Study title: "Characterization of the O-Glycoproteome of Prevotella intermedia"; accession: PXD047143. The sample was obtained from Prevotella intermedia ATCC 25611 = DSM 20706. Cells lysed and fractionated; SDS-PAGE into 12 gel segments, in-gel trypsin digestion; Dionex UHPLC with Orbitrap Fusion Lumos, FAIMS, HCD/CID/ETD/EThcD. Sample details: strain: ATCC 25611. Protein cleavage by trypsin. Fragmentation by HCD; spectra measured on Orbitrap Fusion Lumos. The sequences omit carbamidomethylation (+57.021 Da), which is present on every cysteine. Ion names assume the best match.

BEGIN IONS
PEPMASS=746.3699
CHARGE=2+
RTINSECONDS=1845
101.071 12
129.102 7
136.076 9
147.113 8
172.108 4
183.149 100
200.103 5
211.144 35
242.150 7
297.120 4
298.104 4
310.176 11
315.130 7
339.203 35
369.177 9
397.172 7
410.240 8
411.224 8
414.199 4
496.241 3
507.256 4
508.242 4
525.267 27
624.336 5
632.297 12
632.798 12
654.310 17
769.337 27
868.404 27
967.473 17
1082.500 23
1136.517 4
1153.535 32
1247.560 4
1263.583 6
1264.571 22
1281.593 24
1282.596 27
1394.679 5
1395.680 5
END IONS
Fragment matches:
  101.071 Imm-Q
  129.102 y1-H2O
  136.076 Imm-Y
  147.113 y1
  172.108 int(QA-CO)
  183.149 a2
  200.103 int(QA)
  211.144 b2
  242.150 int(IQ)
  310.176 y2
  315.130 int(QAD)
  339.203 b3
  410.240 b4
  411.224 y3
  414.199 int(QADV)
  507.256 b5-H2O
  508.242 b5-NH3
  525.267 b5
  624.336 b6
  632.297 y11-H2O²⁺
  632.798 y11-H2O²⁺ isotope
  654.310 y5
  769.337 y6
  868.404 y7
  967.473 b9
  1082.500 y9
  1136.517 y10-NH3
  1153.535 y10
  1263.583 y11-H2O
  1264.571 y11-NH3
  1281.593 y11
  1282.596 y11 isotope
  1394.679 y12
  1395.680 y12 isotope
Ranking:
1. PIQADVVDENTYK, 99%
Modifications: none
Elemental formula: C65H102N16O24
Calculated monoisotopic mass: 1490.7253 Da
Precursor error: -0.0 ppm
Explained intensity: 95%
Backbone bonds with an ion: 12 of 12
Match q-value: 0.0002
Measured neutral mass: 1490.725 Da